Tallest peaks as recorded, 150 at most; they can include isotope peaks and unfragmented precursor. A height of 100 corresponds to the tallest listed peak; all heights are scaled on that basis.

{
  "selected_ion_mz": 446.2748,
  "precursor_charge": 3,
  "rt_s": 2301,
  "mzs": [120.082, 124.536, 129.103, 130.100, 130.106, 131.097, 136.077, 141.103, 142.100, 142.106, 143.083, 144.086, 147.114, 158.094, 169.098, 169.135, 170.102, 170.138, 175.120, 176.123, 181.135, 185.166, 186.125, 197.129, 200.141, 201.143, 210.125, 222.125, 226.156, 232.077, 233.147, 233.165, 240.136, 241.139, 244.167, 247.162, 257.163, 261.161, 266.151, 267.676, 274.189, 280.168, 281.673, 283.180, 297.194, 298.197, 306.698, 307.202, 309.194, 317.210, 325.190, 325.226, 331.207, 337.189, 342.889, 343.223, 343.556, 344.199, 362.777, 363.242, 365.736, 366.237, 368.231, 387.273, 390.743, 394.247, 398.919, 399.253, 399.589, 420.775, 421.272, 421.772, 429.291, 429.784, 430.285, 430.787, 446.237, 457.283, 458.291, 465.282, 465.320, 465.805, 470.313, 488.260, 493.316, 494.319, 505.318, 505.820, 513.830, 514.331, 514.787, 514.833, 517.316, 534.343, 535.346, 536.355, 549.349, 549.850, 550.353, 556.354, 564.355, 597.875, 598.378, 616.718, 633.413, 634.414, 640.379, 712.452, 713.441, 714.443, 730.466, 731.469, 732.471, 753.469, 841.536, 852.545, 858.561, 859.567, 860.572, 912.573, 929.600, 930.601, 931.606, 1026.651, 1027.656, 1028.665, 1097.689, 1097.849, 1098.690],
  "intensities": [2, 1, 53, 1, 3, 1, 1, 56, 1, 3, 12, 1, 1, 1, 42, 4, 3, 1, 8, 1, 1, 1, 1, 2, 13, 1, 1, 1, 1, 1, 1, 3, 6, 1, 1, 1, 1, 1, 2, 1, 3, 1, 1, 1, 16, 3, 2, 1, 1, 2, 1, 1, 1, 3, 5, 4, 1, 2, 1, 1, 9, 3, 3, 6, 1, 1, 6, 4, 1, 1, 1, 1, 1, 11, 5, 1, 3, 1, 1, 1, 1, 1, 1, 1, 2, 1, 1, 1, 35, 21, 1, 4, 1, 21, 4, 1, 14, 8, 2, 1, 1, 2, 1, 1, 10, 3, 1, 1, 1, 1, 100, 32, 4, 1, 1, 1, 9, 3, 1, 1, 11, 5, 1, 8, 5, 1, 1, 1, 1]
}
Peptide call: AAPAPAKPVFLVR
Match confidence: high, 99%
Mods: none; Elemental formula: C64H105N17O14; Monoisotopic mass: 1335.8027 Da; Error: -0.1 ppm; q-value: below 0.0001; Protein's organism: Trichoplusia ni; Neutral mass: 1335.803 Da; Order not shown by the fragments: none
Peak assignments:
y1 175.12
y2 274.19
y3 387.27
y4 534.34
y4²⁺ 267.68
y5 633.41
y5²⁺ 317.21
y6 730.47
y6²⁺ 365.74
y7 858.56
y7²⁺ 429.78
y8 929.60
y9 1026.65
y9²⁺ 513.83
y10 1097.69
y10²⁺ 549.35
y11²⁺ 597.88
y11³⁺ 398.92
b2 143.08
b3 240.14
y1-NH3 158.09
y2-NH3 257.16
y4-NH3 517.32
y6-NH3 713.44
y7-NH3 841.54
y7-NH3²⁺ 421.27
y8-NH3 912.57
y9-NH3²⁺ 505.32
b3-H2O 222.13
b8-NH3²⁺ 344.20
int AP-CO 141.10
int AP 169.10
int PV-CO 169.14
int PV 197.13
int AK 200.14
int KP 226.16
int FL-CO 233.17
int FL 261.16
int PAP 266.15
int PAK 297.19
int KPV 325.23
int APAP 337.19
int APAK 368.23
int PAKP 394.25
int PVFL 457.28
int PAPAK 465.28
int PAKPV 493.32
int PVFLV 556.35
imm F 120.08
int AP-CO M+1 142.11
b2 M+1 144.09
int AP M+1 170.10
int PV-CO M+1 170.14
y1 M+1 176.12
int AK M+1 201.14
b3 M+1 241.14
int PAK M+1 298.20
y6²⁺ M+1 366.24
y11³⁺ M+1 399.25
y11³⁺ M+2 399.59
y7-NH3²⁺ M+1 421.77
y7²⁺ M+1 430.29
y7²⁺ M+2 430.79
int PVFL M+1 458.29
int PAKPV M+1 494.32
y9-NH3²⁺ M+1 505.82
y9²⁺ M+1 514.33
y9²⁺ M+2 514.83
y4 M+1 535.35
y4 M+2 536.36
y10²⁺ M+1 549.85
y10²⁺ M+2 550.35
y11²⁺ M+1 598.38
y5 M+1 634.41
y6-NH3 M+1 714.44
y6 M+1 731.47
y6 M+2 732.47
y7 M+1 859.57
y7 M+2 860.57
y8 M+1 930.60
y8 M+2 931.61
y9 M+1 1027.66
y9 M+2 1028.67
y10 M+1 1098.69

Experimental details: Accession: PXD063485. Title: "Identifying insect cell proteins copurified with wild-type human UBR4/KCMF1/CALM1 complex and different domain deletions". The sample derives from Trichoplusia ni. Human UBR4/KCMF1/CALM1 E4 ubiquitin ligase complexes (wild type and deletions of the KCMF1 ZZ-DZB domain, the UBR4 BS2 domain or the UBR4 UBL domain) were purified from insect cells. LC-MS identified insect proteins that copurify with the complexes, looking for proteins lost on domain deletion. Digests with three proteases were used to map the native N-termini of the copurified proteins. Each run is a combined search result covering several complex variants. Conditions of this sample: strain: High Five cells; material: purified recombinant human UBR4/KCMF1/CALM1 complex with copurified insect proteins; extract: HisTrap affinity and size-exclusion purification. Proteolysis was carried out with trypsin. The measurements used Orbitrap Exploris 480 as the mass spectrometer and HCD for fragmentation.